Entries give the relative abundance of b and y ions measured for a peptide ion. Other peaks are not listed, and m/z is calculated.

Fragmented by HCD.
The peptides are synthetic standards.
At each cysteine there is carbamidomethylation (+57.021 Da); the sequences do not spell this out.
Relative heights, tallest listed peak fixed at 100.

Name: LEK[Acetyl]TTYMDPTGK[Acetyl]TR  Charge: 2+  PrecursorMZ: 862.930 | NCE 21
175.119 ... 4 "y1"
276.167 ... 21 "y2"
413.239 ... 44 "b3"
503.294 ... 5 "y4"
514.287 ... 30 "b4"
615.335 ... 17 "b5"
701.394 ... 100 "y6"
741.867 ... 79 "y12 2+"
778.398 ... 29 "b6"
806.388 ... 9 "y13 2+"
816.421 ... 81 "y7"
909.439 ... 26 "b7"
947.461 ... 88 "y8"
1024.466 ... 36 "b8"
1110.525 ... 72 "y9"
1211.573 ... 63 "y10"
1312.620 ... 65 "y11"
1449.693 ... 7 "b12"

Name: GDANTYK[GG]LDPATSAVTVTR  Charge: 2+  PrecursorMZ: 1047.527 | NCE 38
175.119 ... 5 "y1"
244.093 ... 2 "b3"
276.167 ... 3 "y2"
375.235 ... 2 "y3"
459.183 ... 3 "b5"
476.283 ... 6 "y4"
575.351 ... 2 "y5"
622.247 ... 1 "b6"
646.388 ... 2 "y6"
733.420 ... 4 "y7"
834.468 ... 4 "y8"
864.385 ... 1 "b7"
905.505 ... 3 "y9"
1002.558 ... 100 "y10"
1117.585 ... 18 "y11"
1230.669 ... 17 "y12"
1472.807 ... 6 "y13"
1635.870 ... 2 "y14"
1736.918 ... 1 "y15"

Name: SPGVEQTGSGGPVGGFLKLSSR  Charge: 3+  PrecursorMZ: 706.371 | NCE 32
175.119 ... 9 "y1"
185.092 ... 22 "b2"
242.114 ... 69 "b3"
262.151 ... 7 "y2"
295.685 ... 4 "y5 2+"
341.182 ... 31 "b4"
349.183 ... 27 "y3"
352.227 ... 5 "y6 2+"
425.761 ... 4 "y7 2+"
454.272 ... 8 "y8 2+"
462.267 ... 41 "y4"
470.225 ... 19 "b5"
482.782 ... 29 "y9 2+"
532.317 ... 3 "y10 2+"
580.843 ... 35 "y11 2+"
590.362 ... 41 "y5"
598.283 ... 8 "b6"
609.354 ... 17 "y12 2+"
637.864 ... 26 "y13 2+"
681.380 ... 20 "y14 2+"
699.331 ... 5 "b7"
703.446 ... 27 "y6"
709.891 ... 59 "y15 2+"
756.352 ... 3 "b8"
760.415 ... 63 "y16 2+"
824.444 ... 29 "y17 2+"
843.384 ... 3 "b9"
850.515 ... 13 "y7"
888.966 ... 54 "y18 2+"
907.536 ... 30 "y8"
938.500 ... 7 "y19 2+"
957.427 ... 27 "b11"
964.557 ... 100 "y9"
967.010 ... 23 "y20 2+"
1015.537 ... 2 "y21 2+"
1063.626 ... 14 "y10"
1153.548 ... 3 "b13"
1160.679 ... 21 "y11"
1217.700 ... 10 "y12"
1267.591 ... 3 "b15"
1274.722 ... 11 "y13"
1361.754 ... 5 "y14"
1418.775 ... 9 "y15"
1519.823 ... 7 "y16"

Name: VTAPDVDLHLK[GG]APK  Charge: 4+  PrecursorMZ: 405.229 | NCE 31
147.113 ... 29 "y1"
201.123 ... 52 "b2"
244.166 ... 66 "y2"
272.160 ... 11 "b3"
315.203 ... 39 "y3"
369.213 ... 13 "b4"
404.245 ... 100 "y6 2+"
449.586 ... 61 "y11 3+"
460.787 ... 50 "y7 2+"
484.240 ... 32 "b5"
518.301 ... 87 "y8 2+"
557.341 ... 50 "y4"
567.835 ... 30 "y9 2+"
625.349 ... 46 "y10 2+"
670.425 ... 65 "y5"
673.875 ... 35 "y11 2+"
807.484 ... 28 "y6"
920.568 ... 9 "y7"
1035.595 ... 7 "y8"